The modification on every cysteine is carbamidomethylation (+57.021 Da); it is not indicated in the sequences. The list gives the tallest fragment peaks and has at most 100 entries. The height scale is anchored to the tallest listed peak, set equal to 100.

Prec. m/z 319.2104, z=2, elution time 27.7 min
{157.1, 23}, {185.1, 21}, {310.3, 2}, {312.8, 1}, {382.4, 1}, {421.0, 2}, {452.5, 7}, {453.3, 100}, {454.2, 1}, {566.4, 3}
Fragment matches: 453.3 y5; 566.4 y6 +I; 185.1 b2 +AI; 157.1 a2; 454.2 y5 13C
Peptide candidates:
- AILGGAK[Label:13C(6)15N(2)], probability 60%

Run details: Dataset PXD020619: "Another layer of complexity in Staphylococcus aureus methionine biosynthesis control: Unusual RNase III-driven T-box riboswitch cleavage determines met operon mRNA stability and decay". The sample originates from Staphylococcus aureus subsp. aureus str. Newman. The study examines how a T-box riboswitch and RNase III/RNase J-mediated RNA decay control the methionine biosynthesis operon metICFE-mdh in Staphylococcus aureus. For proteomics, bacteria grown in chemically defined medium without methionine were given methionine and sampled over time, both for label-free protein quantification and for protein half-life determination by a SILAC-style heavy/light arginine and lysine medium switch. Digestion: trypsin. Peptide fragmentation: CID. Fragment masses are of low resolution, good to about 0.5 m/z.